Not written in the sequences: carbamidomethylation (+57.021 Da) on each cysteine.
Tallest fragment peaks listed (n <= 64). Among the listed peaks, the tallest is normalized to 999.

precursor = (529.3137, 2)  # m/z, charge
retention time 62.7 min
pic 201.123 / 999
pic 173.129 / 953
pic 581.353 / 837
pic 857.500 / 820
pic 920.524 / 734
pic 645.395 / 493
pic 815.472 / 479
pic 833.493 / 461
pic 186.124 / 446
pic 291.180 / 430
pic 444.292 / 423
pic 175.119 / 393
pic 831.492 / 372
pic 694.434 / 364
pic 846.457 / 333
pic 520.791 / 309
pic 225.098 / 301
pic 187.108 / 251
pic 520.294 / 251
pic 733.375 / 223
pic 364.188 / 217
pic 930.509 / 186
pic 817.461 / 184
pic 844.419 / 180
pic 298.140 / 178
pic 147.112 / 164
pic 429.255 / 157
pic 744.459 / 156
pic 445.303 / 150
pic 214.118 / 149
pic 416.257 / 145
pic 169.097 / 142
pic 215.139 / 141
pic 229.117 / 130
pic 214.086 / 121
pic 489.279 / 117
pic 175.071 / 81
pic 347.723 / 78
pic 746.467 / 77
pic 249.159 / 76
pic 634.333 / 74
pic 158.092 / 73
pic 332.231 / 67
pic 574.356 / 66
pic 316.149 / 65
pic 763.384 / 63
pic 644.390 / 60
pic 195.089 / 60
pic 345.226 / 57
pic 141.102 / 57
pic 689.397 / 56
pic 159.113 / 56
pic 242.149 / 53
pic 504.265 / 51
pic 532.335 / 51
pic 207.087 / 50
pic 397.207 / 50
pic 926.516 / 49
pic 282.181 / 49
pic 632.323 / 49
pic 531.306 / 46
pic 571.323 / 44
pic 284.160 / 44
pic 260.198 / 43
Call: TVYIHGLVR (95%)
Elemental formula: C49H80N14O12
Calculated mass: 1056.6080 Da
Cleavages seen: 5 of 8
Taxon: Bdellovibrio bacteriovorus
Neutral mass: 1056.613 Da
Peak labels:
pic 201.123 / 999 = b2
pic 173.129 / 953 = a2
pic 581.353 / 837 = y5
pic 857.500 / 820 = y7
pic 920.524 / 734 = ?
pic 645.395 / 493 = ?
pic 815.472 / 479 = ?
pic 833.493 / 461 = ?
pic 186.124 / 446 = ?
pic 291.180 / 430 = y5²⁺
pic 444.292 / 423 = y4
pic 175.119 / 393 = y1
pic 831.492 / 372 = ?
pic 694.434 / 364 = y6
pic 846.457 / 333 = ?
pic 520.791 / 309 = ?
pic 225.098 / 301 = ?
pic 187.108 / 251 = ?
pic 520.294 / 251 = ?
pic 733.375 / 223 = ?
pic 364.188 / 217 = b3
pic 930.509 / 186 = ?
pic 817.461 / 184 = ?
pic 844.419 / 180 = ?
pic 298.140 / 178 = ?
pic 147.112 / 164 = ?
pic 429.255 / 157 = y7²⁺
pic 744.459 / 156 = ?
pic 445.303 / 150 = ?
pic 214.118 / 149 = ?
pic 416.257 / 145 = ?
pic 169.097 / 142 = ?
pic 215.139 / 141 = ?
pic 229.117 / 130 = ?
pic 214.086 / 121 = ?
pic 489.279 / 117 = ?
pic 175.071 / 81 = ?
pic 347.723 / 78 = y6²⁺
pic 746.467 / 77 = ?
pic 249.159 / 76 = ?
pic 634.333 / 74 = ?
pic 158.092 / 73 = y1-NH3
pic 332.231 / 67 = ?
pic 574.356 / 66 = ?
pic 316.149 / 65 = ?
pic 763.384 / 63 = ?
pic 644.390 / 60 = ?
pic 195.089 / 60 = internal HG
pic 345.226 / 57 = ?
pic 141.102 / 57 = ?
pic 689.397 / 56 = ?
pic 159.113 / 56 = ?
pic 242.149 / 53 = ?
pic 504.265 / 51 = ?
pic 532.335 / 51 = ?
pic 207.087 / 50 = ?
pic 397.207 / 50 = ?
pic 926.516 / 49 = ?
pic 282.181 / 49 = ?
pic 632.323 / 49 = ?
pic 531.306 / 46 = ?
pic 571.323 / 44 = ?
pic 284.160 / 44 = ?
pic 260.198 / 43 = ?

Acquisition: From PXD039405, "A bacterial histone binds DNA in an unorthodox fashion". Sample conditions: organism: Bdellovibrio bacteriovorus; material: cells; extract: whole cell extract; method: Q Exactive, HCD, 120 min gradient. Proteins were cut into peptides with trypsin. The fragmentation method was HCD.